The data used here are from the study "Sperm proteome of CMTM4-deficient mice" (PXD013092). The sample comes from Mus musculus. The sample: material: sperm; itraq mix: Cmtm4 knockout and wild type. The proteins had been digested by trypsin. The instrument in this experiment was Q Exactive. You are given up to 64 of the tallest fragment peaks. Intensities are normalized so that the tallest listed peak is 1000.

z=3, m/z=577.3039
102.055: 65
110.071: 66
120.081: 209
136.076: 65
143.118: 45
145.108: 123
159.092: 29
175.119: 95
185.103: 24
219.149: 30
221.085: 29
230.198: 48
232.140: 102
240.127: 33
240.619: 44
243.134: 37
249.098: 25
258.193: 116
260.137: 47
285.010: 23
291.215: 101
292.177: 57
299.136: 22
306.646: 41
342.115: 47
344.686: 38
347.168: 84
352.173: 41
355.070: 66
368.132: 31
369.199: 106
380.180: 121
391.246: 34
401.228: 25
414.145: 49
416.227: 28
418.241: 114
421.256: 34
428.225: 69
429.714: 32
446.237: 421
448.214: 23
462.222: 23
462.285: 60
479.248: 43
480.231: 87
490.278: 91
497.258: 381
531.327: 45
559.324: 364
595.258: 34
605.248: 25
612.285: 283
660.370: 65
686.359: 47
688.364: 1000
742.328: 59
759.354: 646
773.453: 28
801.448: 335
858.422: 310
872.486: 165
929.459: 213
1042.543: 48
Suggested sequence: (+144.10)-DSVLELAVFDQHGR
How sure: 99%
Modifications: an iTRAQ 4-plex tag on the N-terminus; Theoretical neutral mass: 1728.8917 Da; Precursor mass error: -1.0 ppm; Cleavages seen: 13 of 13; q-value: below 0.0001; From protein: Nuclear pore membrane glycoprotein 210-like (Nup210l, Q9D2F7); Species: Mus musculus; Precursor neutral mass: 1728.890 Da; Order taken from the database: none
Peak annotations:
102.055,E immonium
110.071,H immonium
120.081,F immonium
145.108,intact tag
175.119,y1
185.103,y3++
232.140,y2
240.619,y4-NH3++
243.134,internal LE
260.137,b1
306.646,y5++
347.168,b2
352.173,y3-NH3
369.199,y3
380.180,y6++
418.241,a3
428.225,b3-H2O
429.714,y7++
446.237,b3
479.248,y4-H2O
480.231,y4-NH3
497.258,y4
531.327,a4
559.324,b4
595.258,y5-NH3
612.285,y5
660.370,a5
688.364,b5
742.328,y6-NH3
759.354,y6
773.453,a6
801.448,b6
858.422,y7
872.486,b7
929.459,y8
1042.543,y9